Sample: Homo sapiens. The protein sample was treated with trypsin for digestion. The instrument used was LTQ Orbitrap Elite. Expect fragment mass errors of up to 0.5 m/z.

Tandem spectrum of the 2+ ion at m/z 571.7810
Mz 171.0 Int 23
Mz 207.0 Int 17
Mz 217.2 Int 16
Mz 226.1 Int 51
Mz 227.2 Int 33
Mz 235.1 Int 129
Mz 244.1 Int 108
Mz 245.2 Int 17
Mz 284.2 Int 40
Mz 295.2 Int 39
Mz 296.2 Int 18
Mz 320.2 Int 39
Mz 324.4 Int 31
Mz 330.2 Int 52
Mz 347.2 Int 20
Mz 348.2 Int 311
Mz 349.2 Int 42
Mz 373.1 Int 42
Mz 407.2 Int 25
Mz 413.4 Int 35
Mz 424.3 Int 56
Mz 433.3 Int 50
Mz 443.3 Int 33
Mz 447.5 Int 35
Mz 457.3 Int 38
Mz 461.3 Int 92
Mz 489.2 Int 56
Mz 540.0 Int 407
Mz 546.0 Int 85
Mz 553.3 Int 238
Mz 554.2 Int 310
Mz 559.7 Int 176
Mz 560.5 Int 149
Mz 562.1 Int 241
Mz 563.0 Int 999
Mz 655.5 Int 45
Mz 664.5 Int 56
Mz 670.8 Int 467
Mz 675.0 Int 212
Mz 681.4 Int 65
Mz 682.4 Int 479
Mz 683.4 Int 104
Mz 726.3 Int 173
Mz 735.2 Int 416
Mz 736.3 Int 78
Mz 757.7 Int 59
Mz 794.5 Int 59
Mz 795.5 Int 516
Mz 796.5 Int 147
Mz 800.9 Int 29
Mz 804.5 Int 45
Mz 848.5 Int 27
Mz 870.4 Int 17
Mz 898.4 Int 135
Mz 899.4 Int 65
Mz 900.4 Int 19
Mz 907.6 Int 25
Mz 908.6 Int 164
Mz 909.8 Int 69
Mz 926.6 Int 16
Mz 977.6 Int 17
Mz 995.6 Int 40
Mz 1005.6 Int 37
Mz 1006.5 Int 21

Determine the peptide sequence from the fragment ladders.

The precursor at m/z 571.7810 with charge 2+ has a neutral mass of 1141.547 Da.

y ions in order from the C-terminus, measured from water plus a proton (19.018):
y? 295.2: +276.2 = a gap that may be E + F, or E + M(+15.99), or L/I + Y (this step gives no order)
y? 424.3: +129.1 = E
y? 553.3: +129.0 = E
y? 682.4: +129.1 = E
y? 795.5: +113.1 = L/I
y? 908.6: +113.1 = L/I
y? 995.6: +87.0 = S
MH+ minus the last y ion: 147.0 = perhaps F, or M(+15.99)

b series (read from the N-terminus; start 1.007, a proton):
b2 235.1: +234.1 = a gap that may be A + Y, or F + S, or H + P, or M(+15.99) + S (this step gives no order)
b3 348.2: +113.1 = L/I
b4 461.3: +113.1 = L/I
b? 848.5: +387.2 = an unassigned stretch
MH+ minus water minus the last b ion: 276.0 = a gap that may be E + F, or E + M(+15.99), or L/I + Y (this step gives no order)

From these steps alone: {147.0}SLLEEE{276.2}. Any L could be I.

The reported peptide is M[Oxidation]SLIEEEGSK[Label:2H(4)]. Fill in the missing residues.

Gap 147.0 -> M[Oxidation] (147.035)
Gap 276.2 -> GSK[Label:2H(4)] (276.174)
Whole peptide: calculated 1141.547 Da, measured 1141.547.

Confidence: 99%
Identified fragments: 563.0 is precursor-H2O++, 795.5 is y7, 682.4 is y6, 348.2 is b3, 553.3 is y5, 908.6 is y8, 796.5 is y7 isotope, 235.1 is b2, 683.4 is y6 isotope, 461.3 is b4, 424.3 is y4, 330.2 is b3-H2O, 433.3 is a4, 995.6 is y9, 320.2 is a3, 295.2 is y3, 443.3 is b4-H2O, 848.5 is b7, 977.6 is y9-H2O, 217.2 is b2-H2O